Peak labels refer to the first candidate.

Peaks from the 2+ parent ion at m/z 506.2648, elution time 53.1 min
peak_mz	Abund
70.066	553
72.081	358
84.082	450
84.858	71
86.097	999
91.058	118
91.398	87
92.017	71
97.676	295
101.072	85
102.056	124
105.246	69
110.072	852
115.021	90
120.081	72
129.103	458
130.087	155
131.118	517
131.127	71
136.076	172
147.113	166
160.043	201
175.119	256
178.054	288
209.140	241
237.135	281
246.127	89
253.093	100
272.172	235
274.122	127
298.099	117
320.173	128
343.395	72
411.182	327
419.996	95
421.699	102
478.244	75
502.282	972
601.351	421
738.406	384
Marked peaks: y1 +R 175.119, y4 +PMV 502.282, y5 +V 601.351, y6 +H 738.406, b2 +LC[Carbamidomethyl] 274.122, b3 +H 411.182, a2 246.127, internal HV-CO 209.140, internal HV 237.135, internal C[Carbamidomethyl]H 298.099, P immonium 70.066, V immonium 72.081, L/I immonium 86.097, H immonium 110.072
First choice: LC[Carbamidomethyl]HVPMVR
ID confidence: confident, 98%
Modified residues: carbamidomethylation on C2; Matched intensity: 58%; Cleavages seen: 4 of 7; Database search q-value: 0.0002; Protein: Uncharacterized protein (LtaPh_2800100, A0A640KJM6); Position in protein: 242-249; Taxon: Leishmania tarentolae; Neutral mass: 1010.515 Da; Stretches of unproven order: L1-C2, P5-V7

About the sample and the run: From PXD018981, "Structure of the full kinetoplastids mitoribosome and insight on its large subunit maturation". Species listed for the study: Leishmania tarentolae and Trypanosoma cruzi cruzi. Proteins precipitated in cold ammonium acetate/methanol, digested with trypsin, analysed by nanoLC-MS/MS on a Q Exactive Plus with EASY-nanoLC 1000, label-free. The digest was prepared with trypsin. Ion dissociation was performed by HCD.